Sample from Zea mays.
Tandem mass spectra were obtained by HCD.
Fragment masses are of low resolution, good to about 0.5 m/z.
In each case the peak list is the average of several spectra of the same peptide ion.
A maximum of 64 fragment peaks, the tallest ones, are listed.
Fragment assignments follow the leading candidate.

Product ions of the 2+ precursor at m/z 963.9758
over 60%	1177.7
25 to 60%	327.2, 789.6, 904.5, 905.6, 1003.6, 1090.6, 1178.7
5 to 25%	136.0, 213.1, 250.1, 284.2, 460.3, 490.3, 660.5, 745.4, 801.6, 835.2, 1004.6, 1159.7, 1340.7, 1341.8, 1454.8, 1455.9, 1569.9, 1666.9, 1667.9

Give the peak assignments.
- y4, 460.3
- y6, 660.5
- y7, 789.6
- y8, 904.5
- y9, 1003.6
- y10, 1090.6
- y11, 1177.7
- y12, 1340.7
- y13, 1454.8
- y14, 1569.9
- y15, 1666.9
- y11-H2O, 1159.7
- y8 iso1, 905.6
- y9 iso1, 1004.6
- y11 iso1, 1178.7
- y12 iso1, 1341.8
- y13 iso1, 1455.9
- y15 iso1, 1667.9

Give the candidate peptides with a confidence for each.
FIPDNYSSVDEVTTALR (secure)

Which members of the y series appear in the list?
y4, y6, y7, y8, y9, y10, y11, y12, y13, y14 and y15.

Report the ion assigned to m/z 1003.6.
The m/z 1003.6 peak is y9, meaning the last 9 residues (VDEVTTALR), charge 1+.